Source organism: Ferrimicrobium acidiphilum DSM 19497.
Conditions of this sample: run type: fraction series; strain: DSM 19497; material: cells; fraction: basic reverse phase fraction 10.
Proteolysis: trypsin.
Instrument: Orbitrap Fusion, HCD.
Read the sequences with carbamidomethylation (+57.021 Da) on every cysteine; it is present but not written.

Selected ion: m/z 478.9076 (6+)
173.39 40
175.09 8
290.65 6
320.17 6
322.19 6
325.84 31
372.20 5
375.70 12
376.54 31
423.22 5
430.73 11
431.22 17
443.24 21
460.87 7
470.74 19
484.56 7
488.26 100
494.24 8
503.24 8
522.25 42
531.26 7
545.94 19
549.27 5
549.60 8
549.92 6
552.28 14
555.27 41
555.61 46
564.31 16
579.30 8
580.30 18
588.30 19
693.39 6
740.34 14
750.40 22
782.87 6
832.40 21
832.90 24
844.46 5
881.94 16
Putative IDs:
- IAHLTHDGAADNPGHGVVMPQGIHGGPGR	90%
Calculated mass: 2867.3998 Da
Error: +0.8 ppm
Cleavages seen: 10 of 28
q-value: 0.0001
Ions assigned:
y10++: 488.26
b17+++ iso1: 555.61
b16+++: 522.25
b17+++: 555.27
y10+++: 325.84
b17++ iso1: 832.90
y8: 750.40
y5: 443.24
b17++: 832.40
b18+++: 588.30
y6: 580.30
y9-NH3++: 431.22
b18++: 881.94
y8++: 375.70
b15+++: 503.24
b3: 322.19
b16++: 782.87
y6++: 290.65
b8++: 423.22